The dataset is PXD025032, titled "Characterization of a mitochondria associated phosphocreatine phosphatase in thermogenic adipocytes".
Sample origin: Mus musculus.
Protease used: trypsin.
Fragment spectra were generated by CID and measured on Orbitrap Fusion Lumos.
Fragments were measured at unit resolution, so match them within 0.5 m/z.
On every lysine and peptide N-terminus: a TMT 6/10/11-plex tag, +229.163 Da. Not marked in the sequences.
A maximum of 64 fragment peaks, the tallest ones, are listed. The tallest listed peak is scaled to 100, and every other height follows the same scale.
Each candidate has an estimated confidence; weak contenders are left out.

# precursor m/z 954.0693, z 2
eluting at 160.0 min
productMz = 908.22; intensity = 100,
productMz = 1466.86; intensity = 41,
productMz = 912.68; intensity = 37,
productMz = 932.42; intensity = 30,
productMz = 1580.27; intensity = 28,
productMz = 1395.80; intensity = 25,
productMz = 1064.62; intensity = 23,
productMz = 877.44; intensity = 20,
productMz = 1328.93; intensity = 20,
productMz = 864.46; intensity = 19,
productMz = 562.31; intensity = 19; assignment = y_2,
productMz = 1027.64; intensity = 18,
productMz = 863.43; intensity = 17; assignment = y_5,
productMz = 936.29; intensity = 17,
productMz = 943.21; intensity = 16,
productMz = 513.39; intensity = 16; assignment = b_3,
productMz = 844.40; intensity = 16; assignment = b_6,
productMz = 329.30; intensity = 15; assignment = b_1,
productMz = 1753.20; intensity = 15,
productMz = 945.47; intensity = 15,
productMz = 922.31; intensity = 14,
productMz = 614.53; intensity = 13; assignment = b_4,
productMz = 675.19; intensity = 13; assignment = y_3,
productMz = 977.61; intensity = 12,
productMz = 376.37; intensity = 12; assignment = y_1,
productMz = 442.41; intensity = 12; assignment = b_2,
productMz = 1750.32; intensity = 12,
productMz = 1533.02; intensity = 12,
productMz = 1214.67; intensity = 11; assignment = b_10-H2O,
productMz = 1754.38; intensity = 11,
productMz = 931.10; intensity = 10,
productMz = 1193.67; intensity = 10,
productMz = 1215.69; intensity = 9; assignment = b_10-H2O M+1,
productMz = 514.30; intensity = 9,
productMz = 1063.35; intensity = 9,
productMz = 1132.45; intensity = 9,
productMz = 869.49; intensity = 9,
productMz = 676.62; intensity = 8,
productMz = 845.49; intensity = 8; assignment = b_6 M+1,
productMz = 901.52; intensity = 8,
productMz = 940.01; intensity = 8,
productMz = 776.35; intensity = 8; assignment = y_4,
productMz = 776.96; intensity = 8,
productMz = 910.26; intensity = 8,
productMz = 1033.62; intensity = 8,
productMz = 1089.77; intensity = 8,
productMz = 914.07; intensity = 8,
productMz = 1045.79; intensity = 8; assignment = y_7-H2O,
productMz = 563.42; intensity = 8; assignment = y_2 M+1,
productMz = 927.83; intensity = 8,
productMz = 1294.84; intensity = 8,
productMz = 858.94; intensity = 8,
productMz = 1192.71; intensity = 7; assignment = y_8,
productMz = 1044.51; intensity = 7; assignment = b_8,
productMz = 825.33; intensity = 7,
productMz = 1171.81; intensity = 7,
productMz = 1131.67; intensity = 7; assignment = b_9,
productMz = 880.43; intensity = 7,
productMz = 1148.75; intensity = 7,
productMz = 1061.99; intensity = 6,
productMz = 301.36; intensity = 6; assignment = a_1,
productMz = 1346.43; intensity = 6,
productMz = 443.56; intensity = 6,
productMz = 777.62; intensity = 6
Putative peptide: VIATTESLSTLWK, probability 99%
Modifications: only the fixed ones | Calculated monoisotopic mass: 1906.1181 Da | Mass error: +3.1 ppm | From protein: Mitochondrial brown fat uncoupling protein 1 (Ucp1, P12242) | Position in protein: 163-175 | Order taken from the database: S7-L8